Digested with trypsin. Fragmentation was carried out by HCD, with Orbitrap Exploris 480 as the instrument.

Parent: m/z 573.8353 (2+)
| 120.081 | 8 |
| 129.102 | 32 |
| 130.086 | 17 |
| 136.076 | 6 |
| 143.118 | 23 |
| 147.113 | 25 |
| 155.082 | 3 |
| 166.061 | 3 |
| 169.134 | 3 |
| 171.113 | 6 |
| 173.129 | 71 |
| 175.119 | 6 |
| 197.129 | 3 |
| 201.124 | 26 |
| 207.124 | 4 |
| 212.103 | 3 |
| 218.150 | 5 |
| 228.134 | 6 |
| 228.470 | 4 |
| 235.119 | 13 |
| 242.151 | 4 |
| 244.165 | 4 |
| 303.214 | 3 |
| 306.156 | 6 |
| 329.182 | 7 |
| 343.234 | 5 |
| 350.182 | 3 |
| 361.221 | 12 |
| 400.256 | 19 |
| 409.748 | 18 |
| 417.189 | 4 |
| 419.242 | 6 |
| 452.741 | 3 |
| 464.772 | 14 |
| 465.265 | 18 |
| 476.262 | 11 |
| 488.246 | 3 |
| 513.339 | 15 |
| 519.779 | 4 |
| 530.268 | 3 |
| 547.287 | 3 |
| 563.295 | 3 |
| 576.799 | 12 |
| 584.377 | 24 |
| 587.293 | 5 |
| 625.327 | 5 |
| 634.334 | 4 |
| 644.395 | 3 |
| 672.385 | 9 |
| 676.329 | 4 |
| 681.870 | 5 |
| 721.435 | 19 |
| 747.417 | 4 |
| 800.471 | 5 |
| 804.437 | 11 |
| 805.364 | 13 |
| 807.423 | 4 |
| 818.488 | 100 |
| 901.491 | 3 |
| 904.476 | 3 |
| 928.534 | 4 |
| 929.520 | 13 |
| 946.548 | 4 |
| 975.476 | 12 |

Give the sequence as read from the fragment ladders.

Precursor at m/z 573.8353 and 2+, hence neutral mass 1145.656 Da.

In the y series, reading runs from the C-terminus and begins at water plus a proton (19.018):
y1 147.113: +128.095 = K
y3 343.234: +196.121 = a gap, perhaps P + V
y4 400.256: +57.022 = G
y5 513.339: +113.083 = L/I
y6 584.377: +71.038 = A
y7 721.435: +137.058 = H
y8 818.488: +97.053 = P
y9 946.548: +128.060 = Q
Step from the final y ion to the whole peptide (MH+): 200.12 = a gap, perhaps L/I + S, or T + V

Here is the b series, read from the N-terminus and starting from a proton (1.007):
b2 201.124: +200.117 = a gap, perhaps L/I + S, or T + V
b3 329.182: +128.058 = Q
b5 563.295: +234.113 = a gap, perhaps A + Y, or F + S, or H + P
b6 634.334: +71.039 = A
b7 747.417: +113.083 = L/I
b8 804.437: +57.020 = G
b9 901.491: +97.054 = P
How far from the last b ion to MH+ minus water? 227.16 = a gap, perhaps K + V

Between the cleavages of b 901.491 and y 147.113, by the precursor mass: 99.07 = V

The steps fix [gap 200.117]QPHALGPVK, where a mass stands for residues that they leave open. Read L as L or I.

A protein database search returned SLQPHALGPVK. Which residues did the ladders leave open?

The gap of 200.117 is SL, calculated 200.116.
Total: 1145.656 Da calculated, 1145.656 Da from the precursor.

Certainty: almost certain
Labelled peaks: 129.102 is y1-H2O, 130.086 is y1-NH3, 143.118 is int LG-CO, 147.113 is y1, 155.082 is int GP, 169.134 is int PV-CO, 171.113 is int LG, 173.129 is a2, 197.129 is int PV, 201.124 is b2, 207.124 is int PH-CO, 235.119 is int PH, 242.151 is int LQ, 306.156 is int PHA, 329.182 is b3, 343.234 is y3, 361.221 is y7++, 400.256 is y4, 409.748 is y8++, 419.242 is int PHAL, 465.265 is y9-NH3++, 476.262 is int LQPH, 513.339 is y5, 563.295 is b5, 584.377 is y6, 634.334 is b6, 721.435 is y7, 747.417 is b7, 804.437 is b8, 818.488 is y8, 901.491 is b9, 929.520 is y9-NH3, 946.548 is y9